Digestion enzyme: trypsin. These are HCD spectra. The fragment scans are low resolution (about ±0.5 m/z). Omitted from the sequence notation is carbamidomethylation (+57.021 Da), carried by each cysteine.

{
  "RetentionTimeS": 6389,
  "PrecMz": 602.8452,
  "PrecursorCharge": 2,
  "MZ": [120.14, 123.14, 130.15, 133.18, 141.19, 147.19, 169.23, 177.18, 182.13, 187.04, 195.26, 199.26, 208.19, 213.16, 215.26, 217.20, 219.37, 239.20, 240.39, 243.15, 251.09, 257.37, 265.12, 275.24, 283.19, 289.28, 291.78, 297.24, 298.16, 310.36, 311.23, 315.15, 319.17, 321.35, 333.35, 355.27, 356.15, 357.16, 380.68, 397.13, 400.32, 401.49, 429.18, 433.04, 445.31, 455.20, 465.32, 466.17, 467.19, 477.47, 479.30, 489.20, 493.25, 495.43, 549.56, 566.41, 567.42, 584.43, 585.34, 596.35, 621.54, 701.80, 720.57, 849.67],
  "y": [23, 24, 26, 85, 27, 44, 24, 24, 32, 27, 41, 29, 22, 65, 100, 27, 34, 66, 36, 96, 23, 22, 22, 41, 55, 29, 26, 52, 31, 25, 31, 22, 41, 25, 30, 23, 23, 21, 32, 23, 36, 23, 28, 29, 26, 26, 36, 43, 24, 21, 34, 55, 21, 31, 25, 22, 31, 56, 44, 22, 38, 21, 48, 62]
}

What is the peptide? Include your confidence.
* ELIEVVDFLK (prob. 0.98)

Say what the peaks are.
120.14 immonium F, 130.15 y1-NH3, 147.19 y1, 215.26 a2, 243.15 b2, 311.23 y5 2+, 566.41 b5-H2O, 584.43 b5, 621.54 y5, 720.57 y6, 849.67 y7

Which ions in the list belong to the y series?
y1, y5, y6 and y7.